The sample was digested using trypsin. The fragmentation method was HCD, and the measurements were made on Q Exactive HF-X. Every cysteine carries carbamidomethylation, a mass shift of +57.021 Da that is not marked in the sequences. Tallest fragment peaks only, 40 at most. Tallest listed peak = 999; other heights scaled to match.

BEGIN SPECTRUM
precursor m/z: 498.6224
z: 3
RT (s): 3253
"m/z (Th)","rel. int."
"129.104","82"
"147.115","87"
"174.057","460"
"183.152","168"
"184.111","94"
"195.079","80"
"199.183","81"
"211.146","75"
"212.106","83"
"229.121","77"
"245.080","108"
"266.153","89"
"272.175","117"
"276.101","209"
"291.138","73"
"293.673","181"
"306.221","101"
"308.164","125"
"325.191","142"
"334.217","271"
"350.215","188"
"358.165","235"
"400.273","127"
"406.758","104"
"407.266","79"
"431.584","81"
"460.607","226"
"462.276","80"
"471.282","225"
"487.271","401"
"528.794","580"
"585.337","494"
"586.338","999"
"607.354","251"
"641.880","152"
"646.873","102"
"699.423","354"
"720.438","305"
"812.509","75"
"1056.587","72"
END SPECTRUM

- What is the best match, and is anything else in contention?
  NPILDELIGEKPR
How sure: 0.99

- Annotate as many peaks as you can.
  183.152: int(PI-CO); 184.111: a2; 195.079: b2-NH3; 211.146: int(PI); 212.106: b2; 229.121: int(LD); 245.080: int(DE); 272.175: y2; 293.673: y5(2+); 308.164: b3-NH3; 325.191: b3; 350.215: y6(2+); 358.165: int(LDE); 400.273: y3; 406.758: y7(2+); 460.607: y12(3+); 462.276: y8-H2O(2+); 471.282: y8(2+); 528.794: y9(2+); 585.337: y10(2+); 586.338: y5; 641.880: y11(2+); 699.423: y6; 812.509: y7; 1056.587: y9